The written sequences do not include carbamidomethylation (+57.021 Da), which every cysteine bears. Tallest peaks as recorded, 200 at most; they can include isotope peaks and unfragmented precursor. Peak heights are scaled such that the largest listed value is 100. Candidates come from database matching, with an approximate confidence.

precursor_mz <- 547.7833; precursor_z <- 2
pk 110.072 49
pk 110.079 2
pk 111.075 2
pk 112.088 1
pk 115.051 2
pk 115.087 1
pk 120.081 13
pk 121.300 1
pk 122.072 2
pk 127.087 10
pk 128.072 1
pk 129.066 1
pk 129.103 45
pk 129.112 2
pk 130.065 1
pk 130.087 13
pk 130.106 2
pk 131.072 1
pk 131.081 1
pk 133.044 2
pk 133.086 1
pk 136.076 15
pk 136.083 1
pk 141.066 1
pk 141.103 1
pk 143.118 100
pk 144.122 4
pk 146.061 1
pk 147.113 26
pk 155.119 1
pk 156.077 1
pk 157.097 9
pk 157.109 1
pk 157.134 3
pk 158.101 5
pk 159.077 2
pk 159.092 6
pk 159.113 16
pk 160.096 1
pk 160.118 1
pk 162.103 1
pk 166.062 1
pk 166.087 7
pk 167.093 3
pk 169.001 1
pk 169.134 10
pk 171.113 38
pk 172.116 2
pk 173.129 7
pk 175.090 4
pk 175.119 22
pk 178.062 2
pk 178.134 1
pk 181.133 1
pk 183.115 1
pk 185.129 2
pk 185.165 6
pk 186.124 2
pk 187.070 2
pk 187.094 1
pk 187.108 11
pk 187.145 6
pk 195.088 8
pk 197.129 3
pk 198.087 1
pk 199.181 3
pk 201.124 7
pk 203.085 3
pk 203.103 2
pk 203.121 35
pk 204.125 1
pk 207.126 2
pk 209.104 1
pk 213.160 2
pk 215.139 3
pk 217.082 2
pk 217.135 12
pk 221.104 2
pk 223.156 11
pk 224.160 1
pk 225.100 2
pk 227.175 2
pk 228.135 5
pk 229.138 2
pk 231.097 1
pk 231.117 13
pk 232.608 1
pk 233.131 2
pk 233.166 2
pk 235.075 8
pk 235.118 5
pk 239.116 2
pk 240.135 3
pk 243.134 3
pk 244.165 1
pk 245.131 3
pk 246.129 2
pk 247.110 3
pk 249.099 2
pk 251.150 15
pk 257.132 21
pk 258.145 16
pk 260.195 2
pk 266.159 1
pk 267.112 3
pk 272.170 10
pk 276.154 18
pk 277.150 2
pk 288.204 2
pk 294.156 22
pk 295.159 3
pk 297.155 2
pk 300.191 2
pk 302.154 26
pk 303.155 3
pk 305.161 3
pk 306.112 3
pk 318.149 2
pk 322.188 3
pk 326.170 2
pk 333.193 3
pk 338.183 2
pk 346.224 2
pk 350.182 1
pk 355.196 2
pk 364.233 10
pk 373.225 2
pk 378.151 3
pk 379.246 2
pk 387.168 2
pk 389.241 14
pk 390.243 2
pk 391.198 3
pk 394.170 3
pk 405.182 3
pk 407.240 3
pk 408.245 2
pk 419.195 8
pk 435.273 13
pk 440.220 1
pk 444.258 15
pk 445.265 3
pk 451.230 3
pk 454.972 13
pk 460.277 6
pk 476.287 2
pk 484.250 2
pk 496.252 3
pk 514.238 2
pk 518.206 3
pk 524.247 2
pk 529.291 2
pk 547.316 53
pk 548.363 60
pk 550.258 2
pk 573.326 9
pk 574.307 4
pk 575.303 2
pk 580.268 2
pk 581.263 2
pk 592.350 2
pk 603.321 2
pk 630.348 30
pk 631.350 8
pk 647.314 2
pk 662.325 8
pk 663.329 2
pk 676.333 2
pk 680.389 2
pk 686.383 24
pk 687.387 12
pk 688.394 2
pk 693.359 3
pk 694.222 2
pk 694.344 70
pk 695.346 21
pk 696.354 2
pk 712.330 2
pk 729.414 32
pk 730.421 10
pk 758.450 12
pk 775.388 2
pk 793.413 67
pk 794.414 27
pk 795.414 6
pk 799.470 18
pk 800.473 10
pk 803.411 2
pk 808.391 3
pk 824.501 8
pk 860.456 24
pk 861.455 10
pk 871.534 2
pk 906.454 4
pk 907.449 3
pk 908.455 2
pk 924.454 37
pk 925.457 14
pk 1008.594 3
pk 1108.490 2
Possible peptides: {"GLMVM[Oxidation]SAIEK": "99%"}
Elemental formula: C46H83N11O15S2 | Calculated monoisotopic mass: 1093.5512 Da | Cleavages seen: 7 of 9 | Source protein: Iron-sulfur cluster transfer protein NUBPL (NUBPL, Q8TB37) | Residues: 158-167 | Measured neutral mass: 1093.552 Da
Marked peaks:
143.118 → a2
694.344 → y6
793.413 → y7
129.103 → y1-H2O
171.113 → b2
924.454 → y8
729.414 → y7-CH4SO
630.348 → y6-CH4SO
794.414 → y7 isotope
147.113 → y1
302.154 → b3
860.456 → y8-CH4SO
695.346 → y6 isotope
276.154 → y2
258.145 → y2-H2O
925.457 → y8 isotope
389.241 → y3
130.087 → y1-NH3
730.421 → y7-CH4SO isotope
861.455 → y8-CH4SO isotope
419.195 → internal-M[Oxidation]SAI
631.350 → y6-CH4SO isotope
460.277 → y4
795.414 → y7 2nd isotope
144.122 → a2 isotope
306.112 → internal-M[Oxidation]SA
378.151 → internal-MVM[Oxidation]
303.155 → b3 isotope
405.182 → internal-VM[Oxidation]SA
676.333 → y6-H2O
696.354 → y6 2nd isotope
172.116 → b2 isotope
390.243 → y3 isotope

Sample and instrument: The sample analysed here came from Homo sapiens. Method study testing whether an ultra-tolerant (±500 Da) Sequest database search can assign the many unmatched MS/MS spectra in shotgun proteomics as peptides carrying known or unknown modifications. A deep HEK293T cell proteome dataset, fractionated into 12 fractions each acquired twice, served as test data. Conditions of this sample: strain: HEK293T; material: cells; method: Q Exactive, data-dependent MS/MS. The proteins underwent trypsin digestion. The technique used to fragment the peptides was HCD.